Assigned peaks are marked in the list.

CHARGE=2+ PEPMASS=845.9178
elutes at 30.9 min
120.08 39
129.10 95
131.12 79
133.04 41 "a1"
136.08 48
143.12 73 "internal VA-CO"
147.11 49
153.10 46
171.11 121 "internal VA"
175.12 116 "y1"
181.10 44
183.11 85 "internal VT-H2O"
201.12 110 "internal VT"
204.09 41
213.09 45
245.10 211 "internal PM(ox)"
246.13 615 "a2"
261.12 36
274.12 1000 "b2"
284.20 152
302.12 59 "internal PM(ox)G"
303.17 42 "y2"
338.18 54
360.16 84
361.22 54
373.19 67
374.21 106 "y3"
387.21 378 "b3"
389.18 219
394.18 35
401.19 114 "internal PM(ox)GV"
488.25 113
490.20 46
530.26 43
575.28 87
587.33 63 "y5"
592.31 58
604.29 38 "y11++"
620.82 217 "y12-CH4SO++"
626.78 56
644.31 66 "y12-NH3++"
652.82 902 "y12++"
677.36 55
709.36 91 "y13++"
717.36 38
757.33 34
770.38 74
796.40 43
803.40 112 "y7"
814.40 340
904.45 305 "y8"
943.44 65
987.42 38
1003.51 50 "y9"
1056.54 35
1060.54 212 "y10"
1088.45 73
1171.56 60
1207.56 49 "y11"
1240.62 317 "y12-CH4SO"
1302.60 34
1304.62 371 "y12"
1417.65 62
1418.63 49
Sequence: C(cam)LLPM(ox)GVTSENVAQR 99%
Elemental formula: C69H119N21O24S2 | Error: +1.9 ppm | Matched intensity: 69% | Backbone bonds with an ion: 11 of 14 | Protein's organism: Arabidopsis thaliana | Neutral mass: 1689.821 Da | Order not shown by the fragments: C1-L2, S9-E10, N11-V12

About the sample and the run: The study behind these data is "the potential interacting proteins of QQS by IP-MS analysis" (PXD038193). Organism of origin: Arabidopsis thaliana. Conditions of this sample: material: anthers; time: flower stage 12-15; genotype: wild type; extract: anti-FLAG immunoprecipitation. The peptides result from digestion with trypsin. Note that the data were acquired on LTQ with HCD fragmentation.